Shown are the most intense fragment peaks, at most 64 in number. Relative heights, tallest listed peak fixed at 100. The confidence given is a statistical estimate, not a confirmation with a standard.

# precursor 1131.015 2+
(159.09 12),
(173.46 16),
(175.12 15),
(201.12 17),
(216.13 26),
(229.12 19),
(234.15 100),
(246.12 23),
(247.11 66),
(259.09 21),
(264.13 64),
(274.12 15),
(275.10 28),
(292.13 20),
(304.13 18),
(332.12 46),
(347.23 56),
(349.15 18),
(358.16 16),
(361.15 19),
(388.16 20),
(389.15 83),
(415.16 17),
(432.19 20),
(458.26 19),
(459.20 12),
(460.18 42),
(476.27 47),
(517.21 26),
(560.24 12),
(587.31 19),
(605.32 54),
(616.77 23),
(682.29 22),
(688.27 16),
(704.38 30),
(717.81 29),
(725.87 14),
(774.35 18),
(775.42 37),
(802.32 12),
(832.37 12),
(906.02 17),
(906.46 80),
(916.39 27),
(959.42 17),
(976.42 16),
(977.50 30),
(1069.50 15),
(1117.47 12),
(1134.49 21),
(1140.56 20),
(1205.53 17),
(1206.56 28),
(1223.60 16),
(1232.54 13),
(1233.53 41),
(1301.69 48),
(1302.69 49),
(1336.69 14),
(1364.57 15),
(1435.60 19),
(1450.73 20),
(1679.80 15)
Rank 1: QYGGAGGDNLM[Carbamidomethyl]YAMAVEELSK, probability 70%; or another sequence or form, probability 30%
Observed mass: 2260.015 Da
Peak annotations:
234.15 y2
347.23 y3
476.27 y4
605.32 y5
704.38 y6
775.42 y7
906.46 y8
977.50 y9
1140.56 y10
292.13 b2
349.15 b3
216.13 y2-H2O
458.26 y4-H2O
587.31 y5-H2O
274.12 b2-H2O
275.10 b2-NH3
332.12 b3-NH3
388.16 b4-H2O
389.15 b4-NH3
459.20 b5-H2O
460.18 b5-NH3
517.21 b6-NH3
688.27 b8-H2O
802.32 b9-H2O
916.39 b10-NH3
264.13 a2
201.12 int. LS
229.12 int. VE
259.09 int. EE
358.16 int. VEE

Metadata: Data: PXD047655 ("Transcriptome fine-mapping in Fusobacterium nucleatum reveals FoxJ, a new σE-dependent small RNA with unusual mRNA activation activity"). Taxonomy: Fusobacterium nucleatum subsp. nucleatum ATCC 23726. The study maps transcript 5' and 3' ends in Fusobacterium nucleatum and characterises FoxJ, a sigma E-dependent small RNA. Proteomics compared cells overexpressing FoxJ from a plasmid with empty-plasmid controls, by analysis of an excised SDS gel band and by label-free total proteome analysis. Recorded for this sample: strain: ATCC 23726; material: cells; genome: NZ_CP028109.1. Peptides were generated by digestion with trypsin. Run on Orbitrap Fusion, fragmented with HCD.